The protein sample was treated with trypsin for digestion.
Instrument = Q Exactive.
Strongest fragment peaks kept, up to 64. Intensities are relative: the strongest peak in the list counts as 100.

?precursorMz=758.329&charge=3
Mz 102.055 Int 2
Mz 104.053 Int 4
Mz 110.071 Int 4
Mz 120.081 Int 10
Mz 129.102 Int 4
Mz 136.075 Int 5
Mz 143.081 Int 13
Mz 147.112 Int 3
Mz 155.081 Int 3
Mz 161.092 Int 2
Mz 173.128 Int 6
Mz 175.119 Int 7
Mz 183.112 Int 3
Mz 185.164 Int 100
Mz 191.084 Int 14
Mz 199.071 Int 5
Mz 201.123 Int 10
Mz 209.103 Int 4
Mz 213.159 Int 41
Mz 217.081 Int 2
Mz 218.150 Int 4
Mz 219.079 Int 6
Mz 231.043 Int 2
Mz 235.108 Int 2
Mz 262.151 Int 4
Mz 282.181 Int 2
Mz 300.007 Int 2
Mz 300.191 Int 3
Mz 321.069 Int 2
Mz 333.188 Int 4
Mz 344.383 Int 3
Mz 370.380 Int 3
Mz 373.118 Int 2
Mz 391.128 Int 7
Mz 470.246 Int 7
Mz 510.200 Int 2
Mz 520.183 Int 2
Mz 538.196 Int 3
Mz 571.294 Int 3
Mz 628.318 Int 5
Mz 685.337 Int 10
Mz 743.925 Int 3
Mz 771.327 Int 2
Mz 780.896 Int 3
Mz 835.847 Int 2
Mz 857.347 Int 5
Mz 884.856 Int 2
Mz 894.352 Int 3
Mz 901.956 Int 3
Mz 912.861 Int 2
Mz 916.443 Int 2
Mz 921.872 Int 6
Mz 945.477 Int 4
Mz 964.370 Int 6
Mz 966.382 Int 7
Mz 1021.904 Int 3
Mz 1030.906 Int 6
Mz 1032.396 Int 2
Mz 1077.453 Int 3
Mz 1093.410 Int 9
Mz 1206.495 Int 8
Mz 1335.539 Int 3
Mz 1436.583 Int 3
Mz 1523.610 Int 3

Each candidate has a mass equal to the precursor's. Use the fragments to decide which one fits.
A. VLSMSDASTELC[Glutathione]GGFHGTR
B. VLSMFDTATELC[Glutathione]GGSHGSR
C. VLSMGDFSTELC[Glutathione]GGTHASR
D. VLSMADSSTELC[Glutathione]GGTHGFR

C, i.e. VLSMGDFSTELC[Glutathione]GGTHASR.

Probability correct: 90%
Annotated peaks:
  185.164 a2
  213.159 b2
  191.084 internal SM-CO
  120.081 imm(F)
  685.337 y7
  201.123 internal LS
  1093.410 y8
  1206.495 y9
  470.246 y4
  175.119 y1
  391.128 internal SMGD
  1030.906 y17++
  219.079 internal SM
  173.128 internal LS-CO
  921.872 y15++
  628.318 y6
  333.188 y3
  209.103 internal HA
  104.053 imm(M)
  110.071 imm(H)
  262.151 y2
  571.294 y5
  1335.539 y10
  300.191 b3
  1523.610 y12
  183.112 internal LS-H2O
  1436.583 y11
  1021.904 y17-H2O++
  912.861 y15-H2O++
  102.055 imm(E)
  282.181 b3-H2O
  835.847 y13++
  235.108 internal FS